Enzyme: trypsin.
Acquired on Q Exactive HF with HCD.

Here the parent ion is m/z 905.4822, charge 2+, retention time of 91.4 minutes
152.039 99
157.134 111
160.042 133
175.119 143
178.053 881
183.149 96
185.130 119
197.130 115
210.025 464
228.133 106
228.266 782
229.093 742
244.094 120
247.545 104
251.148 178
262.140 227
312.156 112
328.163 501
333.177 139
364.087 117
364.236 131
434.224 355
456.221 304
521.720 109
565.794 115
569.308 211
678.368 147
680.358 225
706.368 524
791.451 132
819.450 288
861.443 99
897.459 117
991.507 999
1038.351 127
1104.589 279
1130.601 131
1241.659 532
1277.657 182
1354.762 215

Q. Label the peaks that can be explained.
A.
| m/z | ion |
|---|---|
| 262.140 | y2 |
| 333.177 | y3 |
| 434.224 | y4 |
| 680.358 | y6 |
| 991.507 | y9 |
| 1104.589 | y10 |
| 1241.659 | y11 |
| 1354.762 | y12 |
| 791.451 | y14++ |
| 229.093 | b2 |
| 328.163 | b3 |
| 456.221 | b4 |
| 569.308 | b5 |
| 706.368 | b6 |
| 819.450 | b7 |
| 1130.601 | b10 |
| 565.794 | b10++ |
| 1277.657 | b11 |
| 678.368 | a6 |
| 197.130 | internal-PV |
| 228.133 | internal-VQ |
| 251.148 | internal-IH |
| 312.156 | internal-PVD |
| 364.236 | internal-IHL |

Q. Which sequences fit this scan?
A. NNVQIHLPVDFVTADK
How sure: confident, 99%

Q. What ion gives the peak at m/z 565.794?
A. The peak at m/z 565.794 comes from b10++, that is, the first 10 residues (NNVQIHLPVD), charge 2+.

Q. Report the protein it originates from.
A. Phosphoglycerate kinase (LOC112459964, A0A6J1QCU2, Temnothorax curvispinosus), residues 274 to 289; it is shared, with other genes numbering 1.